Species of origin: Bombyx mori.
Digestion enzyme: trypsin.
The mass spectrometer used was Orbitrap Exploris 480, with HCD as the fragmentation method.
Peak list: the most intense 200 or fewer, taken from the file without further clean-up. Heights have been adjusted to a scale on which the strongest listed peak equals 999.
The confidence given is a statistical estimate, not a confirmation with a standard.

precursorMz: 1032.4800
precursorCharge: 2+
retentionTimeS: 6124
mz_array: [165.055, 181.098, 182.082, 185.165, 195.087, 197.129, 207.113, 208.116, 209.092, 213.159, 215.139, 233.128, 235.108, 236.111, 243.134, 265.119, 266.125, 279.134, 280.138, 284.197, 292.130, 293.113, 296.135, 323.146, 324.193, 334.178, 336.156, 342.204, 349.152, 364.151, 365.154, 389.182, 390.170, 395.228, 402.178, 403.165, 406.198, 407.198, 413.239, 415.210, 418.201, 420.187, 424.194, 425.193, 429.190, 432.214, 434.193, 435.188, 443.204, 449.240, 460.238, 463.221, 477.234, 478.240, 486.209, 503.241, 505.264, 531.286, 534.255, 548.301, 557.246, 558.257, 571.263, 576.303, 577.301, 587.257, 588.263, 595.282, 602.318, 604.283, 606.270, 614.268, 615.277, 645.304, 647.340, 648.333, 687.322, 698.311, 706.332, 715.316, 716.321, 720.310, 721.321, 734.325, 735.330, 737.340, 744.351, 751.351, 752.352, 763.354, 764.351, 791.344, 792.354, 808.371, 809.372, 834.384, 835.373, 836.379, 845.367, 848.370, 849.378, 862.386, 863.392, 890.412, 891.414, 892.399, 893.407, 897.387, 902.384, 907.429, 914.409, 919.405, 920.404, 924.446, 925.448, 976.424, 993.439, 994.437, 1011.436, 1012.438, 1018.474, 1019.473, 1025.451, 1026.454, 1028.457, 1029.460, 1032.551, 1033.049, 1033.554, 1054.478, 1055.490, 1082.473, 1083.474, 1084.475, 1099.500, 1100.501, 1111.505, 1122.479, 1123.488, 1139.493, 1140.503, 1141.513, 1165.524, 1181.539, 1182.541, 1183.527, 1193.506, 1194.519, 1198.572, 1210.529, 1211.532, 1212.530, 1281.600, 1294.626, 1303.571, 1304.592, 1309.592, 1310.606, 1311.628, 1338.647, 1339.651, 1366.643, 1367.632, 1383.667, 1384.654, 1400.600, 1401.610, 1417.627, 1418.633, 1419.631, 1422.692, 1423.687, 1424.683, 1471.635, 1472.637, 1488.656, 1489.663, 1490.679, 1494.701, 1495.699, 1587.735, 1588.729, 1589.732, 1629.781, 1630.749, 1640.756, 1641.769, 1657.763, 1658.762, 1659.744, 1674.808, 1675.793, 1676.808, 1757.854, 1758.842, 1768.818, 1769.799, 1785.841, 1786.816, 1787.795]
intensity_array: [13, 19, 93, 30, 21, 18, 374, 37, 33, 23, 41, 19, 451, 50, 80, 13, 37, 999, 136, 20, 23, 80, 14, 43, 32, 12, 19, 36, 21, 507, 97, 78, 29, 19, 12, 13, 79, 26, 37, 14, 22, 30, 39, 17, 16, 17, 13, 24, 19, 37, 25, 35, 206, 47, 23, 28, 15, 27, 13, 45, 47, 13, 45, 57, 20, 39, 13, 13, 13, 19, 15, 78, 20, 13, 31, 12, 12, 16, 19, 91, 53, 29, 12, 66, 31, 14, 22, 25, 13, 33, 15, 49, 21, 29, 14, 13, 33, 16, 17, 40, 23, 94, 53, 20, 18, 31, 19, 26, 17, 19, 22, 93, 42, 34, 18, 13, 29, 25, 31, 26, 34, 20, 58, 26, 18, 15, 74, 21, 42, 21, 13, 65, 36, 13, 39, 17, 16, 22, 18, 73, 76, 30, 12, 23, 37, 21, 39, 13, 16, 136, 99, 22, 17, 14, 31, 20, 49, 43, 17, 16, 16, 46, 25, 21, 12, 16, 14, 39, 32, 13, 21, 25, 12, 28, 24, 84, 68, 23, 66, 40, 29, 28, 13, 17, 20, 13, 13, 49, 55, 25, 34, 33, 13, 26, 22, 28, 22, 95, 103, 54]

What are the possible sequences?
AYELVANYFTGHQYQPY
Certainty: 99%

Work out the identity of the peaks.
y2+ 279.13
b3+ 364.15
b2+ 235.11
a2+ 207.11
b4+ 477.23
y2+ 13C 280.14
b3+ 13C 365.15
y1+ 182.08
y12+ 1488.66
YE internal 293.11
EL internal 243.13
YEL internal 406.20
y3-H2O+ 389.18
y9+ 1140.50
y12+ 13C 1489.66
b13+ 1494.70
b5+ 576.30
b14+ 13C 1658.76
b2+ 13C 236.11
b14+ 1657.76
b4+ 13C 478.24
HQYQ internal 557.25
b12+ 1366.64
GHQ internal 323.15
EL-CO internal 215.14
b13+ 13C 1495.70
y11+ 1417.63
TGHQ internal 424.19
HQ internal 266.13
a4+ 449.24
ELVA internal 413.24
a2+ 13C 208.12
ELV internal 342.20
b8+ 924.45
y6+ 835.37
ELV-H2O internal 324.19
y11+ 13C 1418.63
y7+ 892.40
y10+ 1303.57
b6+ 647.34
LV-CO internal 185.17
QYQ internal 420.19
y9+ 13C 1141.51
y3-NH3+ 390.17
y8+ 993.44
y13+ 1587.74
y13+ 13C 1588.73
y12-NH3+ 1471.64
YEL internal 13C 407.20
y8+ 13C 994.44
y12-NH3+ 13C 1472.64
GHQY internal 486.21
QY internal 292.13
y12+ 13C2 1490.68
LV internal 213.16
b7-NH3+ 744.35
GH internal 195.09
ANY internal 349.15
LVA internal 284.20
b5+ 13C 577.30
a3+ 336.16
FTGH internal 443.20
y7+ 13C 893.41
b8+ 13C 925.45
a14+ 1629.78
a12+ 1338.65
y5+ 698.31
HQY internal 429.19
y6+ 13C 836.38
a12+ 13C 1339.65
y11-NH3+ 1400.60
YELV internal 505.26
y11-NH3+ 13C 1401.61
TGH internal 296.14
y13+ 13C2 1589.73
y8-NH3+ 976.42
YE-CO internal 265.12
y11+ 13C2 1419.63